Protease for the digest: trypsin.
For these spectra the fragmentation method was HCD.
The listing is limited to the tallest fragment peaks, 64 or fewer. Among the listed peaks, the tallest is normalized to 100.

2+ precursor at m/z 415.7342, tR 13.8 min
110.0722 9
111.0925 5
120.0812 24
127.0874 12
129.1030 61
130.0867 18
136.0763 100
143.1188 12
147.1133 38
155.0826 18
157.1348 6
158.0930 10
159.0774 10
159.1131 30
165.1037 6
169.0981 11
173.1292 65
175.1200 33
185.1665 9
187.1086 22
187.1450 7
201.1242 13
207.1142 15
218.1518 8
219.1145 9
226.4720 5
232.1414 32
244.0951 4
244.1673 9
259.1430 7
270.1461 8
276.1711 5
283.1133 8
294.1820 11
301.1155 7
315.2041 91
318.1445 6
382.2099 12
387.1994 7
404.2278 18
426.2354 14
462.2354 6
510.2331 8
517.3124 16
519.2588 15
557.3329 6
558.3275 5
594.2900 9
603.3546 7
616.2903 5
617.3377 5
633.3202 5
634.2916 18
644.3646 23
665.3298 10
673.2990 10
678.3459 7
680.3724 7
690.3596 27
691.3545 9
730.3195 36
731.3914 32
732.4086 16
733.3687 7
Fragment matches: 147.1133 [y(1)], 218.1518 [y(2)], 315.2041 [y(3)], 557.3329 [y(5)], 644.3646 [y(6)], 731.3914 [y(7)], 187.1086 [b(2)], 129.1030 [y(1)-H2O], 130.0867 [y(1)-NH3], 201.1242 [y(2)-NH3], 426.2354 [y(4)-H2O], 169.0981 [b(2)-H2O], 159.1131 [a(2)]
Candidate sequences:
1. VSSLEPAK: confident, 99%
Formula: C36H63N9O13 | Precursor error: -0.8 ppm | Explained intensity: 34% | Cleavages seen: 6 of 7 | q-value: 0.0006 | Measured neutral mass: 829.454 Da | Order taken from the database: L4-E5